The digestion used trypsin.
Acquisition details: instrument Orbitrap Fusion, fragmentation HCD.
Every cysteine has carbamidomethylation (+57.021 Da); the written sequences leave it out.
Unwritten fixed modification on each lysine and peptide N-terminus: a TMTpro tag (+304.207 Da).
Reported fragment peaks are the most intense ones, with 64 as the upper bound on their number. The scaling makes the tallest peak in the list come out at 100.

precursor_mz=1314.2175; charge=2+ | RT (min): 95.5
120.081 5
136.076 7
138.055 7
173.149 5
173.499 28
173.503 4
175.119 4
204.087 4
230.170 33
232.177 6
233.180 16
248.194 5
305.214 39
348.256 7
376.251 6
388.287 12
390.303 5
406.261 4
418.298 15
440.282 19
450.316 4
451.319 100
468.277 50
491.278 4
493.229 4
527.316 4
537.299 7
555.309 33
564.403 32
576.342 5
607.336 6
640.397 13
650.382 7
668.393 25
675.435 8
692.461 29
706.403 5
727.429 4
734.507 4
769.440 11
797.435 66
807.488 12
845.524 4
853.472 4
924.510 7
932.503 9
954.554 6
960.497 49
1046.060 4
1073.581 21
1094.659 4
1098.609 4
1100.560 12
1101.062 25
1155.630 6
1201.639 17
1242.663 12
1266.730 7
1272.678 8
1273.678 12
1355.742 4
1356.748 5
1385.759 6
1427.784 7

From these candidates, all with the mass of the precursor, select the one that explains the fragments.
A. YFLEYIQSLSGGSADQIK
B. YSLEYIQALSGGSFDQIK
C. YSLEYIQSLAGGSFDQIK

B fits best.

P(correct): 99%
Ion assignments: 451.319: y1 | 797.435: b4 | 468.277: b1 | 960.497: b5 | 305.214: tag ion | 555.309: b2 | 564.403: y2 | 692.461: y3 | 668.393: b3 | 1073.581: b6 | 440.282: a1 | 1201.639: b7 | 640.397: a3 | 1242.663: y9 | 807.488: y4 | 769.440: a4 | 932.503: a5 | 675.435: y3-NH3 | 1272.678: b8 | 537.299: b2-H2O | 650.382: b3-H2O | 136.076: Y immonium | 1155.630: y8 | 954.554: y5 | 1385.759: b9 | 120.081: F immonium | 1356.748: y10 iso1 | 527.316: a2 | 1098.609: y7 | 493.229: int(SLEY) | 1355.742: y10